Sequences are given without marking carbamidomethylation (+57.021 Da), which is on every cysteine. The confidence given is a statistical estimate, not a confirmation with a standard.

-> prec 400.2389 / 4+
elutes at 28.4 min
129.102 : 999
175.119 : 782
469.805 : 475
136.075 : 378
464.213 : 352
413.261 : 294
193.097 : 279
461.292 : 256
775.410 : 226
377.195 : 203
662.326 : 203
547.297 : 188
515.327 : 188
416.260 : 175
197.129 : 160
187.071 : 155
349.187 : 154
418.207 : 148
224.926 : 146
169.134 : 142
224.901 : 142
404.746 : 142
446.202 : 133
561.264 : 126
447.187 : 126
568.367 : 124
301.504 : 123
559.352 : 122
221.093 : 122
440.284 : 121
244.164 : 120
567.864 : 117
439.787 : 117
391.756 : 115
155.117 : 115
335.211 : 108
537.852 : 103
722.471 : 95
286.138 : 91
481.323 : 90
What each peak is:
136.075  imm Y
169.134  int PV-CO
175.119  y1+
193.097  int GY-CO
197.129  int PV
221.093  int GY
349.187  b3+
404.746  y7-NH3++
413.261  y7++
446.202  b4-H2O+
447.187  b4-NH3+
461.292  y8-NH3++
464.213  b4+
469.805  y8++
559.352  y10-NH3++
561.264  b5+
567.864  y10++
568.367  y10++ isotope
Peptide call: KGYDPVLGARPLRR (prob. 90%)
PTMs: none
Formula: C71H120N24O18
Theoretical neutral mass: 1596.9212 Da
Bonds covered: 6 of 13
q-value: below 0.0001
From protein: ATP-dependent Clp protease ATP-binding subunit (OGH68_20580, A0ABY6ICN5)
Protein's organism: Streptomyces peucetius
Observed mass: 1596.926 Da
Stretches of unproven order: K1-Y3, G8-R13

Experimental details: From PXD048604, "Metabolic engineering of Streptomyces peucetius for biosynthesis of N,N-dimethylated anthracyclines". The sample under study is from Streptomyces peucetius subsp. caesius. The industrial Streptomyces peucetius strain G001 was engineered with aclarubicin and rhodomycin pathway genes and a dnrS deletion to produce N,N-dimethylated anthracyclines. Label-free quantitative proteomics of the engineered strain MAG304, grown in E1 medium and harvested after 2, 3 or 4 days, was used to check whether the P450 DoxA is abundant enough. Peptides were produced with trypsin as the protease. Acquisition details: instrument Q Exactive HF, fragmentation HCD.